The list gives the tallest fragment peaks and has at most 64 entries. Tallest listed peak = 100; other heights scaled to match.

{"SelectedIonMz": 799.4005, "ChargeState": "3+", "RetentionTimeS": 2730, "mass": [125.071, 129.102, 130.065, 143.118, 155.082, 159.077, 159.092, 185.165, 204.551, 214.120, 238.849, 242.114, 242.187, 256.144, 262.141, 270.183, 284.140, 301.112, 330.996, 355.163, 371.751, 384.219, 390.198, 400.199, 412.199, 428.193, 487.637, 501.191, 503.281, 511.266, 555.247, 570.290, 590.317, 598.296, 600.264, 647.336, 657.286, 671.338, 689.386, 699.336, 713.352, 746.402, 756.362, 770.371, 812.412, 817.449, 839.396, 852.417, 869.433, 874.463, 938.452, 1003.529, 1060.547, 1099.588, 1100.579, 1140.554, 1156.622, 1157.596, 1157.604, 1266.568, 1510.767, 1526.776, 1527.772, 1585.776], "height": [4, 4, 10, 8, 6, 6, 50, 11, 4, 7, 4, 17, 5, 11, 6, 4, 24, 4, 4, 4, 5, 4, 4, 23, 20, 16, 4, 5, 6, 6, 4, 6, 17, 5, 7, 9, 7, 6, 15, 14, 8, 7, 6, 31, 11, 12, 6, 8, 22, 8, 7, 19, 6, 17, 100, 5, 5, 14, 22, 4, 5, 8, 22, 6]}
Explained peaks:
129.102 → y1-H2O
143.118 → a1
155.082 → internal PG
159.092 → Imm-W
214.120 → internal VN
242.114 → internal PGS
242.187 → a2
256.144 → internal WP-CO
262.141 → y2
270.183 → b2
284.140 → internal WP
384.219 → b3
390.198 → y3
412.199 → internal PWQ
428.193 → internal PGSW
503.281 → y4
511.266 → internal PWQV
570.290 → b5
590.317 → y5
671.338 → a6
689.386 → y6
699.336 → b6
770.371 → b7
817.449 → y7
852.417 → b8-NH3
869.433 → b8
1003.529 → y8
1100.579 → y9
1527.772 → y13
Best hit: [Carbamidomethyl]-IVNGEEAVPGSWPWQVSLQDK
Confidence: more likely than not

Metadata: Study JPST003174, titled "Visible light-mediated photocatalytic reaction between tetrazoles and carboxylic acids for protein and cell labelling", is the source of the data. The peptides come from proteins digested with trypsin. Acquired with HCD fragmentation.